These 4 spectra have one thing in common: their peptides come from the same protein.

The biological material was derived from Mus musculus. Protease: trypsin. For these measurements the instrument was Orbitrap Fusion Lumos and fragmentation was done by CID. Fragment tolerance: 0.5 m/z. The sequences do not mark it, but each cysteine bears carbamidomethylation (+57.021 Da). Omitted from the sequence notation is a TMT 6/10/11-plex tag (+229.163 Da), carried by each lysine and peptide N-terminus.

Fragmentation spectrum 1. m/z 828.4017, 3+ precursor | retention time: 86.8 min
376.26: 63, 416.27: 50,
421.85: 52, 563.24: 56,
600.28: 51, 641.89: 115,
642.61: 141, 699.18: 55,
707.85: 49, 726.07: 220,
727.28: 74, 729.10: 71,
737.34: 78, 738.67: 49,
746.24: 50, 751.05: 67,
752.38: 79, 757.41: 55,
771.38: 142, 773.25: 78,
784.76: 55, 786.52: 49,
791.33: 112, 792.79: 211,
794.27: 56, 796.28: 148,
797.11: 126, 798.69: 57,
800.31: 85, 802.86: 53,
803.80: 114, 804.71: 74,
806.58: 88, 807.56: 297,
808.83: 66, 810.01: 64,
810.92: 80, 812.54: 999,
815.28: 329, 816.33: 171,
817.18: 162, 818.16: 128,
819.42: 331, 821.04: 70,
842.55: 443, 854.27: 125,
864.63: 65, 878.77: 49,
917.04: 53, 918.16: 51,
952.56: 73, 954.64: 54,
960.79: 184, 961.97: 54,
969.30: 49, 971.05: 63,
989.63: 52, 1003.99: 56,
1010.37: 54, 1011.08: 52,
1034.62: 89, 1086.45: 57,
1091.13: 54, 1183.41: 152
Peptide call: QAGNNQPFTLDDVQYM(+15.99)IFH (very high, 99%)
What each peak is: y13-H2O++ (812.54) | b6 (842.55) | b13++ (815.28) | y5 (726.07) | b15++ (960.79) | y9 (1183.41) | y6 (854.27) | b10-H2O++ (641.89) | b16++ (1034.62) | b13-H2O++ (806.58) | b8 (1086.45) | y4 (563.24) | b17++ (1091.13) | b4 (600.28) | y3 (416.27)

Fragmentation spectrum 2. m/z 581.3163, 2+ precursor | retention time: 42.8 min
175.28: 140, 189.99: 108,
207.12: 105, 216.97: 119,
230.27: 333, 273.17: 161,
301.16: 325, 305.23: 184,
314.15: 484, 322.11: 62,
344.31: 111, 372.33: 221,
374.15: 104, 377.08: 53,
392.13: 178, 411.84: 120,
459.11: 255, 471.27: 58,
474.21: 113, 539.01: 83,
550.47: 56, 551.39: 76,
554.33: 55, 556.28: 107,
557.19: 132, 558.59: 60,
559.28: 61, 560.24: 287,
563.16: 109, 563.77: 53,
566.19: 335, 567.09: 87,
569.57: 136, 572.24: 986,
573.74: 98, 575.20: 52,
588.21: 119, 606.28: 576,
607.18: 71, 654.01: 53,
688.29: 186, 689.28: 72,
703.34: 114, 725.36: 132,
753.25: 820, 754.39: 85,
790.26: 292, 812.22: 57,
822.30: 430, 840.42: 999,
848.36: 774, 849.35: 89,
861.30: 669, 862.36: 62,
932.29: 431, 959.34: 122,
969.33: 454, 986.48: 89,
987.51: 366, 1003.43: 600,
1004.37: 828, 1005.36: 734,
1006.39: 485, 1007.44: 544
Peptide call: AASFFSFR (very high, 99%)
What each peak is: b6 (840.42) | p-H2O++ (572.24) | b5 (753.25) | y7 (861.30) | b4 (606.28) | b6-H2O (822.30) | b7 (987.51) | b1 (301.16) | y6 (790.26) | b3 (459.11) | b2 (372.33) | y3-NH3 (392.13) | a1 (273.17) | y1 (175.28) | a5 (725.36) | b4-H2O (588.21) | y5 (703.34) | a2 (344.31) | y4 (556.28) | b5 M+1 (754.39) | b4 M+1 (607.18) | y2 (322.11) | y7 M+1 (862.36)

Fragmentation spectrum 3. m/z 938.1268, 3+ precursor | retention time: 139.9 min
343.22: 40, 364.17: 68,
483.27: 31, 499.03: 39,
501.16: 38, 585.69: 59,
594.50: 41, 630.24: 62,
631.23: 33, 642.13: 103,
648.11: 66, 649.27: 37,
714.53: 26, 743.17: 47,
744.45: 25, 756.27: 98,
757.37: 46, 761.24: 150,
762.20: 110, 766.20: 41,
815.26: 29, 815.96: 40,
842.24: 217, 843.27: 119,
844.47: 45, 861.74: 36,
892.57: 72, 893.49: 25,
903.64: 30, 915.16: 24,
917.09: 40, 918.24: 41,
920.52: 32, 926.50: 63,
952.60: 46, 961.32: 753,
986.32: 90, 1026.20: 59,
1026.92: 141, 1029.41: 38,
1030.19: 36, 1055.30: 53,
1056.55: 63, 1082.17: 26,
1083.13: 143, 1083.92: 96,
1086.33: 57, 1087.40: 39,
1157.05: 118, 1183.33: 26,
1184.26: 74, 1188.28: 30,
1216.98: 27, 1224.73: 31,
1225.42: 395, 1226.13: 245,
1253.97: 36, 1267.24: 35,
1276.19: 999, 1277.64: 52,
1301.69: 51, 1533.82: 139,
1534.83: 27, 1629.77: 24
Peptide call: QAGNNQPFTLDDVQYMIFHTPF (very high, 99%)
What each peak is: b15++ (961.32) | b19++ (1225.42) | b6 (842.24) | y6 (761.24) | b17++ (1083.13) | b16++ (1026.92) | b6 M+1 (843.27) | b18++ (1157.05) | y10++ (642.13) | y16++ (986.32) | y3 (364.17) | y5 (648.11) | y5-H2O (630.24) | b8 (1086.33) | y8 (1055.30) | y6-H2O (743.17) | b8 M+1 (1087.40) | y4 (501.16) | y5 M+1 (649.27) | y5-H2O M+1 (631.23) | b13++ (815.26) | y9 (1183.33) | b13 (1629.77)

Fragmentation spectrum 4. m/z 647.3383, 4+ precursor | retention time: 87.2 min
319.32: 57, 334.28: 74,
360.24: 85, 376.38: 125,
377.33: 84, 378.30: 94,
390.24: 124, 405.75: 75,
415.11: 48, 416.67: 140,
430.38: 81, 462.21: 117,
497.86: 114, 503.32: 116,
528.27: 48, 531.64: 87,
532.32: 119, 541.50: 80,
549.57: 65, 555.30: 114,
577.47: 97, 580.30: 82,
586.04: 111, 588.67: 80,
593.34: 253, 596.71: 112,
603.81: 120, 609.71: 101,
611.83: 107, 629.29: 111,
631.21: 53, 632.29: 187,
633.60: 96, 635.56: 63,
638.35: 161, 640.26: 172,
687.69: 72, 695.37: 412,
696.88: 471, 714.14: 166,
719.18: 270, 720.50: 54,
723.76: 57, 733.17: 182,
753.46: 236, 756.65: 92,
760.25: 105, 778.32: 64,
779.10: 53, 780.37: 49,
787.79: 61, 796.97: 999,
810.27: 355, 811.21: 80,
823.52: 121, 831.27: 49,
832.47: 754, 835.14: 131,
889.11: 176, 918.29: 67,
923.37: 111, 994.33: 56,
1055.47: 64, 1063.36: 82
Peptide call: SLYGCLASLLSHHSAQELAGSR (very high, 99%)
What each peak is: y15++ (796.97) | y16++ (832.47) | y13++ (696.88) | b17+++ (695.37) | b5 (810.27) | b3 (593.34) | y14++ (753.46) | y6 (632.29) | y17++ (889.11) | y12++ (640.26) | b13++ (835.14) | y4 (390.24) | y16-H2O++ (823.52) | y5 (503.32) | y11++ (596.71) | y7 (760.25) | b2 (430.38) | b5 M+1 (811.21) | y10 (1055.47) | y10++ (528.27)

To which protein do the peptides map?
Hydroxymethylglutaryl-CoA synthase, mitochondrial (Hmgcs2, P54869).

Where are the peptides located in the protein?
QAGNNQPFTLDDVQYMIFH (283-301), QAGNNQPFTLDDVQYMIFHTPF (283-304), SLYGCLASLLSHHSAQELAGSR (385-406), AASFFSFR (417-424).

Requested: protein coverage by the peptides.
Sequence coverage: 52/508 residues, 10%.